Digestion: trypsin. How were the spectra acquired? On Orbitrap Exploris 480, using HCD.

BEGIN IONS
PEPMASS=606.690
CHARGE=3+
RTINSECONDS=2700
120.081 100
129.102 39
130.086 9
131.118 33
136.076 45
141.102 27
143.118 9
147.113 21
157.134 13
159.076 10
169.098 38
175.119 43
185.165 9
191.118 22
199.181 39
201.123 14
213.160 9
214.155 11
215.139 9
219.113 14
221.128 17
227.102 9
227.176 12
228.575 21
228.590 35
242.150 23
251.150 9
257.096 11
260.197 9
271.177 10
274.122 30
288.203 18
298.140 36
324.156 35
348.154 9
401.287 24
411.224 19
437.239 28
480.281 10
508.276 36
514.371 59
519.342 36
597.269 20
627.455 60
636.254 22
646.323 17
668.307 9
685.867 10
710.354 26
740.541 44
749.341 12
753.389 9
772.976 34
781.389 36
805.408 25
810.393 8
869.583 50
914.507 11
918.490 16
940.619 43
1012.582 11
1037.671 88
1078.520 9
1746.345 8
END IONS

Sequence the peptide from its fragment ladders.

For precursor m/z 606.690 and charge 3+: neutral mass 1817.048 Da.

y ions in order from the C-terminus, measured from water plus a proton (19.018):
y1 175.119: +156.101 = R
y2 288.203: +113.084 = L/I
y3 401.287: +113.084 = L/I
y4 514.371: +113.084 = L/I
y5 627.455: +113.084 = L/I
y6 740.541: +113.086 = L/I
y7 869.583: +129.042 = E
y8 940.619: +71.036 = A
y9 1037.671: +97.052 = P
Interval from the last y ion to the full peptide (MH+): 780.38 = an unassigned stretch

We read the b series from the N-terminus, starting from a proton (1.007):
b2 274.122: +273.115 = possibly C(+57.02) + L/I, or S + W (order not shown)
b? 597.269: +323.147 = possibly H + W (order not shown)
b? 710.354: +113.085 = L/I
b? 781.389: +71.035 = A
b? 1078.520: +297.131 = an unassigned stretch

That gives [273.115][323.147]LAPAELLLLLR; these steps do not settle the rest. L stands for leucine or isoleucine, which have the same mass.

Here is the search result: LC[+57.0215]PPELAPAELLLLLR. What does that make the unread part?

273.115 Da is LC[+57.0215], whose residues add up to 273.115.
323.147 Da is PPE, whose residues add up to 323.148.
The peptide's calculated mass is 1817.048 Da.

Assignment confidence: 99%
Peak identities: y1 (175.119) | y2 (288.203) | y3 (401.287) | y4 (514.371) | y5 (627.455) | y6 (740.541) | y7 (869.583) | y8 (940.619) | y9 (1037.671) | y9++ (519.342) | y14++ (772.976) | b2 (274.122) | b5 (597.269) | b6 (710.354) | b7 (781.389) | b10 (1078.520) | y2-NH3 (271.177) | internal PAE (298.140) | internal PPE (324.156) | internal PELA (411.224) | internal PPEL (437.239) | internal PPELA (508.276)